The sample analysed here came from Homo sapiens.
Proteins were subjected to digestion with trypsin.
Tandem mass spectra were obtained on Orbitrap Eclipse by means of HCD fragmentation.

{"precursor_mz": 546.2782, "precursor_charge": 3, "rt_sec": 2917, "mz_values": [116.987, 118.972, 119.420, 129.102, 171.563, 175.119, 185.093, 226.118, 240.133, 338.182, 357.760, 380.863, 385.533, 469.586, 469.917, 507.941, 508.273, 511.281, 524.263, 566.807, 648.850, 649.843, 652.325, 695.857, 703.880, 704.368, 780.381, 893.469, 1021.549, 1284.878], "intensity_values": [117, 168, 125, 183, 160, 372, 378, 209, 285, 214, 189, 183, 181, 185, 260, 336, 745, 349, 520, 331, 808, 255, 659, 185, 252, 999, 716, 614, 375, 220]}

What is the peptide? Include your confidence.
1. DPQFQKLQQWYR (confidence 99%)

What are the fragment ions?
175.119 y1, 338.182 y2, 524.263 y3, 652.325 y4, 780.381 y5, 893.469 y6, 1021.549 y7, 511.281 y7++, 648.850 y9++, 507.941 y11+++, 566.807 y8-NH3++, 704.368 y10-NH3++, 185.093 a2, 226.118 internal PQ